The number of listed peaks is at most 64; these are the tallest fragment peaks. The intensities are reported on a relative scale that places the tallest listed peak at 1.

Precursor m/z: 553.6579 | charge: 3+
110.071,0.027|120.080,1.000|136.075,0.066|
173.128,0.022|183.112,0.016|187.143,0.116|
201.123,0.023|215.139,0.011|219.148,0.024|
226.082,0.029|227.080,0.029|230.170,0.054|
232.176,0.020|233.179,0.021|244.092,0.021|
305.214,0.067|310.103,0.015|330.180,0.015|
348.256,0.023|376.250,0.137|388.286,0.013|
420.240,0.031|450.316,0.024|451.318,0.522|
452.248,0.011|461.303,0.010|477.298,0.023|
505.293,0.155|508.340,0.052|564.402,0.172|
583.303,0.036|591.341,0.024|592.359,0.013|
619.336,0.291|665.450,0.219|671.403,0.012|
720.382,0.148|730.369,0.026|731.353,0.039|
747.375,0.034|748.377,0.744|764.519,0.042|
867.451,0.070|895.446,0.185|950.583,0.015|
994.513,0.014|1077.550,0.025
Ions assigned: 451.318 = y1, 564.402 = y2, 665.450 = y3, 764.519 = y4, 376.250 = b1, 505.293 = b2, 619.336 = b3, 748.377 = b4, 895.446 = b5, 994.513 = b6, 730.369 = b4-H2O, 731.353 = b4-NH3, 1077.550 = b7-H2O, 348.256 = a1, 477.298 = a2, 591.341 = a3, 720.382 = a4, 867.451 = a5, 173.128 = internal-VT-CO, 183.112 = internal-VT-H2O, 187.143 = internal-TL-CO, 201.123 = internal-VT, 215.139 = internal-TL, 226.082 = internal-EN-H2O, 244.092 = internal-EN, 120.080 = imm. F, 305.214 = cleaved tag
Possible sequences:
1) [+304.2071]-AENEFVTLK[+304.2071] | 0.50
2) [+304.2071]-AENEFVTIK[+304.2071] | 0.50

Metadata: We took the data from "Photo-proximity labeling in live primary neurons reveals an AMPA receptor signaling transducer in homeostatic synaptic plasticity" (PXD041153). The sample was taken from Rattus norvegicus. Photo-proximity labeling with antibody-conjugated flavin photocatalysts was used in live primary rat neurons to biotinylate and recover proteins near the GluA1 subunit of AMPA receptors. Enriched proteins were quantified by TMT multiplexed proteomics to find interactors, leading to a calcium sensor involved in homeostatic plasticity. Protease used: trypsin. What were the spectra measured on? Orbitrap Exploris 480. Fragment m/z values are singly charged equivalents where a charge could be assigned, and as recorded otherwise.